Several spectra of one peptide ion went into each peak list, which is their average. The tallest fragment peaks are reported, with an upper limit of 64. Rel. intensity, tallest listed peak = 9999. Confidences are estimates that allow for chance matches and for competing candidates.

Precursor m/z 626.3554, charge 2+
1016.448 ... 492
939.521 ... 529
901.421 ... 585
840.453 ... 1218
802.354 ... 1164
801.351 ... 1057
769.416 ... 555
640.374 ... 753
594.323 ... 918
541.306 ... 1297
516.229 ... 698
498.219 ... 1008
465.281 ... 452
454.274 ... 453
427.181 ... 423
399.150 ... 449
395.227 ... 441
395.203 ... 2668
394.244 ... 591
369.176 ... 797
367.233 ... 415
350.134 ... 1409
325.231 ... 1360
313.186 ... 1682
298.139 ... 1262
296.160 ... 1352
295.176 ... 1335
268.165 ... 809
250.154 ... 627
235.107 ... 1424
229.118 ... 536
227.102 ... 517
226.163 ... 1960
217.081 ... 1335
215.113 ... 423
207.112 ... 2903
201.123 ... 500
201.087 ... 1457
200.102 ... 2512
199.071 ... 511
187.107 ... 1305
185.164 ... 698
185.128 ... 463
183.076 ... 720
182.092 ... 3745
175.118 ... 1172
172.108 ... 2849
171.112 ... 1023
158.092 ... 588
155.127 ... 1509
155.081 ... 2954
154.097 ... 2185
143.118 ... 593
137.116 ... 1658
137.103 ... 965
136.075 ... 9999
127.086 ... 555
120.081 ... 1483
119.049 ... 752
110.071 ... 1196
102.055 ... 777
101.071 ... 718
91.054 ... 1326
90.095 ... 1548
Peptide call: QAIVAEVSEVAK(+8.01)
Est. probability: 99%
Competing matches: none close
Modified residues: a heavy SILAC label on K12
Elemental formula: C48[13C]6H94N12[15N]2O19
Calculated monoisotopic mass: 1250.6962 Da
Bonds covered: 10 of 11
Species: Escherichia coli
Interpreted peaks:
1016.448 ... 492 ?
939.521 ... 529 y9
901.421 ... 585 ?
840.453 ... 1218 y8
802.354 ... 1164 ?
801.351 ... 1057 ?
769.416 ... 555 y7
640.374 ... 753 y6
594.323 ... 918 b6-18
541.306 ... 1297 y5
516.229 ... 698 ?
498.219 ... 1008 ?
465.281 ... 452 b5-18
454.274 ... 453 y4
427.181 ... 423 ?
399.150 ... 449 ?
395.227 ... 441 b4-17
395.203 ... 2668 ?
394.244 ... 591 b4-18
369.176 ... 797 ?
367.233 ... 415 ?
350.134 ... 1409 ?
325.231 ... 1360 y3
313.186 ... 1682 b3
298.139 ... 1262 ?
296.160 ... 1352 b3-17
295.176 ... 1335 b3-18
268.165 ... 809 ?
250.154 ... 627 ?
235.107 ... 1424 ?
229.118 ... 536 ?
227.102 ... 517 ?
226.163 ... 1960 y2
217.081 ... 1335 ?
215.113 ... 423 ?
207.112 ... 2903 ?
201.123 ... 500 ?
201.087 ... 1457 ?
200.102 ... 2512 b2
199.071 ... 511 ?
187.107 ... 1305 ?
185.164 ... 698 ?
185.128 ... 463 ?
183.076 ... 720 b2-17
182.092 ... 3745 b2-18
175.118 ... 1172 ?
172.108 ... 2849 a2
171.112 ... 1023 ?
158.092 ... 588 ?
155.127 ... 1509 y1
155.081 ... 2954 ?
154.097 ... 2185 ?
143.118 ... 593 ?
137.116 ... 1658 y1-18
137.103 ... 965 ?
136.075 ... 9999 ?
127.086 ... 555 ?
120.081 ... 1483 ?
119.049 ... 752 ?
110.071 ... 1196 ?
102.055 ... 777 immonium E
101.071 ... 718 a1
91.054 ... 1326 ?
90.095 ... 1548 ?

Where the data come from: The origin of the sample is Escherichia coli. Which fragmentation method? HCD.